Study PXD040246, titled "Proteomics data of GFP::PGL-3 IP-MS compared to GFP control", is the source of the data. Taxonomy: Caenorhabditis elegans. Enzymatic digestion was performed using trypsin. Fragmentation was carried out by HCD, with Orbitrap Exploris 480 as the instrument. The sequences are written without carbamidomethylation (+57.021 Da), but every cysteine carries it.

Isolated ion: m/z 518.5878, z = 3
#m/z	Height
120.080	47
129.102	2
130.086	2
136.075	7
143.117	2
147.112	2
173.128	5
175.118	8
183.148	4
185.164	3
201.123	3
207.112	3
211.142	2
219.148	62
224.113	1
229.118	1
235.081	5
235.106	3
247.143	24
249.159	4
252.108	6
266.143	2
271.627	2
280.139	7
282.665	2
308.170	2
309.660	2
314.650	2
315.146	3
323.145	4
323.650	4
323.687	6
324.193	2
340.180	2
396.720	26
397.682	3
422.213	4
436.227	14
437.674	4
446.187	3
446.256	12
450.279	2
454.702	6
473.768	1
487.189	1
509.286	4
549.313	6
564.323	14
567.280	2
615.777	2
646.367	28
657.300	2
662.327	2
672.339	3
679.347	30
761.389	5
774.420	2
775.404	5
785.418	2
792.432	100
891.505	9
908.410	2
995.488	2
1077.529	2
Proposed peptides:
* NHAVHSFDPLGFGR [0.90]
Mods: none
Molecular formula: C70H100N22O19
Theoretical neutral mass: 1552.7535 Da
Mass error: -7.7 ppm
Explained intensity: 32%
Backbone bonds with an ion: 10 of 13
Organism: Caenorhabditis elegans
Measured neutral mass: 1552.742 Da
Residues the ladder does not order: N1-H2, G11-G13
Peaks accounted for: 120.08 = imm(F); 175.12 = y(1); 224.11 = a(2); 235.08 = b(2)-NH3; 252.11 = b(2); 271.63 = b(5)-NH3 2+; 280.14 = b(5) 2+; 308.17 = internal HAV; 314.65 = b(6)-H2O 2+; 315.15 = b(6)-NH3 2+; 323.15 = b(3); 323.65 = b(6) 2+; 323.69 = y(6) 2+; 422.21 = b(4); 436.23 = y(4); 446.19 = b(8)-NH3 2+; 454.70 = b(8) 2+; 487.19 = internal HSFD; 549.31 = y(5); 646.37 = y(6); 761.39 = y(7); 908.41 = b(8); 995.49 = y(9)